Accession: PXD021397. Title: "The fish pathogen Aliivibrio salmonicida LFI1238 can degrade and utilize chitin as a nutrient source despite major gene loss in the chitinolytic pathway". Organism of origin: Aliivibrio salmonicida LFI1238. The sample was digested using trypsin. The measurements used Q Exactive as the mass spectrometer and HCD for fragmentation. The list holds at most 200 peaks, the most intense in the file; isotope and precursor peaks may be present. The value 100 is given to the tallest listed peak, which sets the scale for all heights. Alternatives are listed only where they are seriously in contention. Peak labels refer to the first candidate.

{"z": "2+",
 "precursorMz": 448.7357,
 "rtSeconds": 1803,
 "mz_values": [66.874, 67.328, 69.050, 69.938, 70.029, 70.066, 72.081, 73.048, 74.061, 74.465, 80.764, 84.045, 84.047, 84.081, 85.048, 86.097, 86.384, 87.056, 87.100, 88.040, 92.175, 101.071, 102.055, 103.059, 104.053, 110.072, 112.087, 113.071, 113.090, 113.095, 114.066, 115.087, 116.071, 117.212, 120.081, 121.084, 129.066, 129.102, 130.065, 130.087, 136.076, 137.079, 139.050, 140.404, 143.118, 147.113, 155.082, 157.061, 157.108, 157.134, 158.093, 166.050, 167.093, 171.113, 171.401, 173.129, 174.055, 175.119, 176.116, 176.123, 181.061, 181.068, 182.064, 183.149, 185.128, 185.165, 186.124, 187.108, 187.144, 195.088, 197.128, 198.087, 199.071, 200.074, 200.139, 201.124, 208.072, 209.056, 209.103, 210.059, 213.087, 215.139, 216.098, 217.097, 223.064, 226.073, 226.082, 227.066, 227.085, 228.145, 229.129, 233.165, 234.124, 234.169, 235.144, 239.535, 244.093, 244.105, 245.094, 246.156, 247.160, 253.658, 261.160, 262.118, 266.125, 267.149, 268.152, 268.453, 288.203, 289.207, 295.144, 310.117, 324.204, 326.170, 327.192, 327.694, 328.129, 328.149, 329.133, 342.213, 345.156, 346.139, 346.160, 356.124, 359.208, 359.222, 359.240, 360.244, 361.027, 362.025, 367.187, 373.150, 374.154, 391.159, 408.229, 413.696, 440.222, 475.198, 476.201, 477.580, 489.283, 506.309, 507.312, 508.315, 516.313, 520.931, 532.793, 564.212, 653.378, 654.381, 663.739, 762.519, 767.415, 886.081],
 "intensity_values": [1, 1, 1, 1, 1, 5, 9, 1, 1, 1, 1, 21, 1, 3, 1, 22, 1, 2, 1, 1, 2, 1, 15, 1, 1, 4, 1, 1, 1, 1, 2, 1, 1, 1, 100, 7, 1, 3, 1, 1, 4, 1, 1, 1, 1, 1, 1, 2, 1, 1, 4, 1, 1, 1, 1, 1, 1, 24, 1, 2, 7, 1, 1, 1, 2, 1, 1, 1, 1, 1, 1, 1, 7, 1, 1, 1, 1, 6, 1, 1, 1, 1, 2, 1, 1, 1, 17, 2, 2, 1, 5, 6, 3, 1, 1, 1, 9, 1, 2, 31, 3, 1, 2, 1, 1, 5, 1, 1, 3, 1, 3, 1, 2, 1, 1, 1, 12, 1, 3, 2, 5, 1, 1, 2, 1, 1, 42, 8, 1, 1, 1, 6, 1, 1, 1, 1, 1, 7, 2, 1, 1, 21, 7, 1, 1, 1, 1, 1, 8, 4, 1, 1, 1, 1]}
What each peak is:
imm F 120.08
y3 359.24
y2 246.16
y1 175.12
imm L/I 86.10
imm E-H2O 84.05
y4 506.31
b2-H2O 226.08
a1 102.06
b2 244.09
y5 653.38
y3 isotope 360.24
y4 isotope 507.31
imm F isotope 121.08
b3-H2O 373.15
int. FL-CO 233.17
int. FF-CO 267.15
y2-NH3 229.13
y1-NH3 158.09
y5 isotope 654.38
y2 isotope 247.16
int. FF 295.14
int. NF-CO 234.12
a2 216.10
b2-NH3 227.07
b2-H2O isotope 227.09
int. LA 185.13
y3-NH3 342.21
b2 isotope 245.09
imm N 87.06
int. FL 261.16
y1 isotope 176.12
int. LA-CO 157.13
imm R-NH3 112.09
b3-H2O isotope 374.15
y4 2+ 253.66
imm E-H2O isotope 85.05
y6 767.42
int. NF 262.12
int. FF-CO isotope 268.15
b3 391.16
y4 2nd isotope 508.32
y4-NH3 489.28
y1-H2O 157.11
imm L/I isotope 87.10
int. FL-CO isotope 234.17
precursor-NH3 2+ 440.22
y5 2+ 327.19
y2-H2O 228.15
int. FFL 408.23
a1 isotope 103.06
imm R-NH3 isotope 113.09
Possible sequences:
#1 ENFFLAR [0.99]
Chemical formula: C42H61N11O11 | Calculated mass: 895.4552 Da | Intensity explained: 75% | Bonds covered: 6 of 6 | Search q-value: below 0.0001 | Protein match: Siderophore biosynthetis protein (iucD, B6EP93) | Residues whose order the peaks leave open: none